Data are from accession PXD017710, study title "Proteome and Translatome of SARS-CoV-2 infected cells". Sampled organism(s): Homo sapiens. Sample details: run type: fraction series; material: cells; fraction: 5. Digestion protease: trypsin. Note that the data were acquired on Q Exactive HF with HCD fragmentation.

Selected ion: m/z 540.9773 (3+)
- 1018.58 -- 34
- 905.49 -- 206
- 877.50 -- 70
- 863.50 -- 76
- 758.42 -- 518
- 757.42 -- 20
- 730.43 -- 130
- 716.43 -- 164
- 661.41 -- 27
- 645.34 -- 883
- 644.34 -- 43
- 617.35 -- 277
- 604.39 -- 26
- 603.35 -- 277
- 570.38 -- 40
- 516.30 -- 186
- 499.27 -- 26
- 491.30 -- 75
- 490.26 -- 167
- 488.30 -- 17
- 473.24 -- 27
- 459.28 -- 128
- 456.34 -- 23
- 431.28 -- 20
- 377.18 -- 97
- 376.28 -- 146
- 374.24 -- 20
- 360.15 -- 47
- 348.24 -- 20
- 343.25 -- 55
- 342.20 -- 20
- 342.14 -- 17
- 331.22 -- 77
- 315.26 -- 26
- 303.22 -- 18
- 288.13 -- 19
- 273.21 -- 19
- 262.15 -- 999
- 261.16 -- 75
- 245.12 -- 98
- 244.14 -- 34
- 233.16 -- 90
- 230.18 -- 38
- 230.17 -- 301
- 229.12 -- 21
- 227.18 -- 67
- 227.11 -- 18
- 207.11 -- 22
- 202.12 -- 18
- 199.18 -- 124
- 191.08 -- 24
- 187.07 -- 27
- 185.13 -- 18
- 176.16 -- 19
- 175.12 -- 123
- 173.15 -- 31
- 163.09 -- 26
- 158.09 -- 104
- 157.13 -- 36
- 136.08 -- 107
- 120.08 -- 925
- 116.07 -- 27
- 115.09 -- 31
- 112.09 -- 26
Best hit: (+229.16)-TQGELFLLLDSR, probability 0.99
Modifications: a TMT 6/10/11-plex tag on the N-terminus | Elemental formula: C70[13C]4H122N17[15N]O22 | Monoisotopic mass: 1619.9086 Da | Precursor error: +0.9 ppm | Intensity explained: 87% | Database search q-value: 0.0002 | Protein: Superkiller complex protein 2 (SKIC2, Q15477) | Position in protein: 499-510 | Species: Homo sapiens | Neutral mass: 1619.910 Da | Order not fixed by the main ion series: none
Fragment annotation: 262.15 -> y2, 120.08 -> imm(F), 645.34 -> b4, 758.42 -> b5, 230.17 -> tag ion, 617.35 -> a4, 603.35 -> y5, 905.49 -> b6, 516.30 -> b3, 490.26 -> y4, 716.43 -> y6, 730.43 -> a5, 459.28 -> b2, 199.18 -> int(LL-CO), 175.12 -> y1, 158.09 -> y1-NH3, 245.12 -> y2-NH3, 377.18 -> y3, 233.16 -> int(LF-CO), 331.22 -> b1, 863.50 -> y7, 261.16 -> int(LF), 877.50 -> a6, 227.18 -> int(LL), 360.15 -> y3-NH3, 244.14 -> y2-H2O, 1018.58 -> b7, 473.24 -> y4-NH3, 187.07 -> int(GE), 112.09 -> imm(R-NH3), 499.27 -> b3-NH3, 229.12 -> int(LD), 342.20 -> int(LLD), 431.28 -> a2, 374.24 -> int(LFL), 303.22 -> a1, 488.30 -> a3